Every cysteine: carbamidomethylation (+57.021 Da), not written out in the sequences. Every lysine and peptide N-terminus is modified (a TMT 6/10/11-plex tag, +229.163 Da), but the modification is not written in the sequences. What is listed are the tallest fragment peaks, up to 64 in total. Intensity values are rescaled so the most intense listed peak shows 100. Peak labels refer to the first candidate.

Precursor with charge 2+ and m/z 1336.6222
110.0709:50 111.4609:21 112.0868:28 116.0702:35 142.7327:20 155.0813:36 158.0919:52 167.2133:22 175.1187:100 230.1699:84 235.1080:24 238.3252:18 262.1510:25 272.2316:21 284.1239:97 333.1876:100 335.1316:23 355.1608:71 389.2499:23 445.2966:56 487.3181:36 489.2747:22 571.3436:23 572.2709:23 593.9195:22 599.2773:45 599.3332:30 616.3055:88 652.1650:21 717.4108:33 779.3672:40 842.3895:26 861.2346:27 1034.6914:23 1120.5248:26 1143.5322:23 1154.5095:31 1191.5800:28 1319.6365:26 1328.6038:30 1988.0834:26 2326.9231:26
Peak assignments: immonium H (110.07) | immonium R-NH3 (112.09) | internal PG (155.08) | y1-NH3+ (158.09) | y1+ (175.12) | intact tag (230.17) | internal YA (235.11) | y2+ (262.15) | internal PGE (284.12) | y3+ (333.19) | internal PGEA (355.16) | b2+ (487.32) | y6-NH3+ (599.28) | b3-NH3+ (599.33) | y6+ (616.31) | y7+ (779.37) | b7-NH3+ (1154.51) | y12+ (1191.58)
Best candidate: TREEECHFYAGGQVYPGEASR
Confidence: 0.90
Modifications: only the fixed ones; Calculated monoisotopic mass: 2671.2288 Da; Mass error: +0.4 ppm; Backbone bonds with an ion: 7 of 20; Protein: Peroxiredoxin-4 (PRDX4, Q13162); Organism: Homo sapiens

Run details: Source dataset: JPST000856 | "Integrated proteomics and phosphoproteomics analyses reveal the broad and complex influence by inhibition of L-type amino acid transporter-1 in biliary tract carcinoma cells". Organism: Homo sapiens. Proteins were cut into peptides with trypsin. The instrument used was Q Exactive.